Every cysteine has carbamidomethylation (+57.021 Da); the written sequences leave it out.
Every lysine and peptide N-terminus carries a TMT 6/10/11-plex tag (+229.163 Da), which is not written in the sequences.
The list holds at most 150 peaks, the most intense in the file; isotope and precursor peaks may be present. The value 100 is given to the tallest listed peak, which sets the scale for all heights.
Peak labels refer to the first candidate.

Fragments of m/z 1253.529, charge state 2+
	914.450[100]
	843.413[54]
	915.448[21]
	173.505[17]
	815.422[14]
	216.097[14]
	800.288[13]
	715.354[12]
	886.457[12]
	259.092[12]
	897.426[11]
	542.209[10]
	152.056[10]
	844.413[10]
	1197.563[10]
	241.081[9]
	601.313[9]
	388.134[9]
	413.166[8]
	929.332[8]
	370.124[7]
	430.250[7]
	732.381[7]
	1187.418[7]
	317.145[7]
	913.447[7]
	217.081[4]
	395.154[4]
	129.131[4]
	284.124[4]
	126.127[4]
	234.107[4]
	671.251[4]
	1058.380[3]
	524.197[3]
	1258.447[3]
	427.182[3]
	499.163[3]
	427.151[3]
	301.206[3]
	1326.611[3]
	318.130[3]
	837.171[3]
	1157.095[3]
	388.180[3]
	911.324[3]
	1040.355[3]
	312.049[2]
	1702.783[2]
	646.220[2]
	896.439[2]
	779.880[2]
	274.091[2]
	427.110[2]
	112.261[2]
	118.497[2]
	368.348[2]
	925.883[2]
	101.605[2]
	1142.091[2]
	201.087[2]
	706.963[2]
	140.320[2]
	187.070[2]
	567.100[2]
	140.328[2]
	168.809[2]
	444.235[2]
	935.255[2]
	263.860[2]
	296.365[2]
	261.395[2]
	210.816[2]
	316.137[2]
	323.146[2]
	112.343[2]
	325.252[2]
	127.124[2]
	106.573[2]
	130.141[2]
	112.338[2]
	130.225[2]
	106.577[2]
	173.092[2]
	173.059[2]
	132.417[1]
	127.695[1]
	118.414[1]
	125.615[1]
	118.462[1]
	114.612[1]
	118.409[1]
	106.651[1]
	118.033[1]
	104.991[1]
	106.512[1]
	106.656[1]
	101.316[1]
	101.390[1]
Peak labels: y2 +NT 234.107 | b1 +A 301.206 | b2 +E 430.250 | b4 +GN 601.313 | b5 +N 715.354 | b6 +Q 843.413 | b7 +A 914.450 | b10 +PGE 1197.563 | b11 +E 1326.611 | y2-H2O 216.097 | y2-NH3 217.081 | y3-H2O 317.145 | y3-NH3 318.130 | y4-H2O 388.180 | b7-H2O 896.439 | b7-NH3 897.426 | a6 815.422 | a7 886.457 | internal AT 173.092 | internal EG 187.070 | internal EA 201.087 | internal EE-H2O 241.081 | internal EE 259.092 | internal PGE 284.124 | internal EEE-H2O 370.124 | internal EEE 388.134 | internal PGEE 413.166 | internal PGEEE 542.209 | internal PGEEEE 671.251 | tag reporter 126.127 | tag reporter 127.124 | tag reporter 129.131 | tag reporter 130.141 | b6 isotope 844.413 | b7 isotope 915.448
Peptide matches:
1. AEGNNQAPGEEEEEEEEATNT: 90%
Share of listed intensity explained: 68%
Cleavages seen: 9 of 20
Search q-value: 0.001
Protein match: Chromogranin-A (CHGA, P10645)
Protein positions: 163-183
Protein's organism: Homo sapiens
Peptide ends: one end was not made by the enzyme

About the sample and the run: Derived from Homo sapiens. Experimental condition: material: pituitary tumour tissue; clinical group: non-functioning pituitary tumour; extract: TiO2 phosphopeptide enrichment; tmt channels: non-invasive/non-recurrent (126), invasive (127, 129), recurrent (130); fraction: bRPLC fraction 6. Enzymatic digestion was performed using trypsin. These are HCD spectra acquired on LTQ Orbitrap.